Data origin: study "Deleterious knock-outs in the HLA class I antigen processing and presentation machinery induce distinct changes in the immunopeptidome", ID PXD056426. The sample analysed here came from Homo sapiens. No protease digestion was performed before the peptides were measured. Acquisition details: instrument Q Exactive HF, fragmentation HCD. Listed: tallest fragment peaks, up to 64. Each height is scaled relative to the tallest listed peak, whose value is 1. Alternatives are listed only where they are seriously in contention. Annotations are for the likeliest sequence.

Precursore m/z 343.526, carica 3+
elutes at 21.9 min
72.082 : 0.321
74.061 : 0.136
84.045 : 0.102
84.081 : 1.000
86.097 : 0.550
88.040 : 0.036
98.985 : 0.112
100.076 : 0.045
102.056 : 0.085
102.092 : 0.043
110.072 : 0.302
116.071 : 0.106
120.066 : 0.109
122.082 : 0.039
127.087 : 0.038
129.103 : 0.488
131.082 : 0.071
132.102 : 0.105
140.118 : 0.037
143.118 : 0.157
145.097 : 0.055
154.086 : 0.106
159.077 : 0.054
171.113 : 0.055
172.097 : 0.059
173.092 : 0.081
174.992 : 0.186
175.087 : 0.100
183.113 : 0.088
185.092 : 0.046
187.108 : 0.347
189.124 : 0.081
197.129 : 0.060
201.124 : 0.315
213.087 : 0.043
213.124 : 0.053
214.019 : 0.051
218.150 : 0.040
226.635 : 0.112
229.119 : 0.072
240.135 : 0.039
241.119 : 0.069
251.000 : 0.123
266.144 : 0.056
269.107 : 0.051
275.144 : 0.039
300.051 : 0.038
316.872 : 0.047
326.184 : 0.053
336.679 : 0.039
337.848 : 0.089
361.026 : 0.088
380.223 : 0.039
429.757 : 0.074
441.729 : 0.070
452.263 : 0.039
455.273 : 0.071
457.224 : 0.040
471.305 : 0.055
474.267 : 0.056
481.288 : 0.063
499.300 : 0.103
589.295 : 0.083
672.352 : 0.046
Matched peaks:
ion	m/z
imm(V)	72.082
imm(E-H2O)	84.045
imm(K-NH3)	84.081
imm(L/I)	86.097
imm(E)	102.056
imm(H)	110.072
y1	132.102
y2-H2O	171.113
y2	189.124
y4^2	229.119
b2-H2O	240.135
b2-NH3	241.119
y3	326.184
y6^2	336.679
precursor-NH3^3	337.848
y8-H2O^2	441.729
y4	457.224
y6	672.352
Match: KEVSKMHGL
How sure: secure, 99%
Calculated monoisotopic mass: 1027.5485 Da
Bonds covered: 5 of 8
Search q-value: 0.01
Protein: Ras-like protein family member 11A (RASL11A, Q6T310)
Residues: 194-202
Taxon: Homo sapiens
Precursor neutral mass: 1027.556 Da
Order not shown by the fragments: K1-V3, S4-K5